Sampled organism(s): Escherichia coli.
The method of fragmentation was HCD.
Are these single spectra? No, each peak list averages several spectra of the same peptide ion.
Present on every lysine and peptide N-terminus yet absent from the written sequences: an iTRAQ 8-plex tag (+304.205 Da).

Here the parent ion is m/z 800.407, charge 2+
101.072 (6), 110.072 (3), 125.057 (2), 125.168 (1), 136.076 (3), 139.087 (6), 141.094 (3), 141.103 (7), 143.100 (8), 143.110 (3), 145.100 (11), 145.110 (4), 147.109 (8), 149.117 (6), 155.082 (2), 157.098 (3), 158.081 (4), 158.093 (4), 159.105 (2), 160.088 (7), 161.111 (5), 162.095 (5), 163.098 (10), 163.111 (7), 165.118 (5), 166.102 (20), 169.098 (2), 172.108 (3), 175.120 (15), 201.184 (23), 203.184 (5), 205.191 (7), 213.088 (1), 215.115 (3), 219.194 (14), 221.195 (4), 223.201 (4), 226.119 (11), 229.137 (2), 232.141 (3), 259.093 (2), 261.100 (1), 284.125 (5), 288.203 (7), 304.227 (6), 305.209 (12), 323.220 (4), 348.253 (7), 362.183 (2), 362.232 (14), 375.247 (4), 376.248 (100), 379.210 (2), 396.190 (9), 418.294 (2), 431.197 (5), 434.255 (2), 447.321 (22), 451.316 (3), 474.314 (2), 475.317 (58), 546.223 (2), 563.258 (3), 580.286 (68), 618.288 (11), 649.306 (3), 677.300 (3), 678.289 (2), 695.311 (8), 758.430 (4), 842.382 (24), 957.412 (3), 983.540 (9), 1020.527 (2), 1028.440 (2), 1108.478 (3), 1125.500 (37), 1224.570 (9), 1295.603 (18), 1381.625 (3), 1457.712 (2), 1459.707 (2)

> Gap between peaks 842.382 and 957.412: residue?
The spacing of 115.030 matches aspartate (D), whose residue mass is 115.027.

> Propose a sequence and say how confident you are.
AVPADFN[Deamidated]GGSFGR (confidence 0.99)

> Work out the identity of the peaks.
{"141.103": "int PA-28", "158.093": "y1-17", "169.098": "int PA", "175.120": "y1", "215.115": "y2-17", "232.141": "y2", "284.125": "int PAD", "305.209": "cleaved tag", "348.253": "a1", "362.183": "y3-17", "376.248": "b1", "379.210": "y3", "431.197": "int PADF", "447.321": "a2", "475.317": "b2", "546.223": "int PADFN[Deamidated]", "563.258": "y11^2+", "580.286": "y6", "677.300": "y7-18", "678.289": "y7-17", "695.311": "y7", "758.430": "b5", "842.382": "y8", "957.412": "y9", "1020.527": "b7", "1028.440": "y10", "1108.478": "y11-17", "1125.500": "y11", "1224.570": "y12"}

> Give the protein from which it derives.
Maltoporin (lamB, P02943), residues 418 to 430.

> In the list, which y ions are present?
y1, y2, y3, y6, y7, y8, y9, y10, y11 and y12.

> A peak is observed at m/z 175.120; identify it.
You are looking at y1 at m/z 175.120, which corresponds to the last residue (R), charge 1+.